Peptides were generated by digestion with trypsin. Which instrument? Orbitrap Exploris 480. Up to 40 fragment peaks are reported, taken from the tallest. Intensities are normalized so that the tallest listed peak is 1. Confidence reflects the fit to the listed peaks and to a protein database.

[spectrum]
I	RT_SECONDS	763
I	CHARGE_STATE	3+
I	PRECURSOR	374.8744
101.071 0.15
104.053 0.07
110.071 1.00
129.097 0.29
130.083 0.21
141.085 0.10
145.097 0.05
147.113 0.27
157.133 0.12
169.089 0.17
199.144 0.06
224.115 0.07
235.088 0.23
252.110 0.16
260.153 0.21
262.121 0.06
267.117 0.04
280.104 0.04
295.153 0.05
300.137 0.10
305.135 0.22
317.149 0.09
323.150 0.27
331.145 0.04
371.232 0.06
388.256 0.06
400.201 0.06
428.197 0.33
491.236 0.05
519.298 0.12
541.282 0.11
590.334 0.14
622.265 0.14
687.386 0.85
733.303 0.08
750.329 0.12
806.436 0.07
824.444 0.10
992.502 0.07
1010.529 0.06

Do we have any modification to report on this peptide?
No, there is none to report.

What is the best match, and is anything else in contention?
LANHPAMQIK, probability 99%

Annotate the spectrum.
* 147.113 = y1
* 388.256 = y3
* 519.298 = y4
* 260.153 = y4^2
* 590.334 = y5
* 687.386 = y6
* 824.444 = y7
* 371.232 = y3-NH3
* 992.502 = y9-NH3
* 157.133 = a2
* 224.115 = internal NH-CO
* 252.110 = internal NH
* 300.137 = internal PAM
* 331.145 = internal AMQ
* 428.197 = internal PAMQ
* 541.282 = internal PAMQI
* 101.071 = immonium Q
* 104.053 = immonium M
* 110.071 = immonium H

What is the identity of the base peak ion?
m/z: 110.071 | Ion: immonium H | Description: the immonium ion of histidine

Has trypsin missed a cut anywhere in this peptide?
No missed sites.

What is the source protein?
Vitellogenin (EOD39_12989, A0A662YPP2, Acipenser ruthenus), residues 1249 to 1258.

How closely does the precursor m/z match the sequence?
By calculation the m/z is 374.8745, which means an error of -0.2 ppm.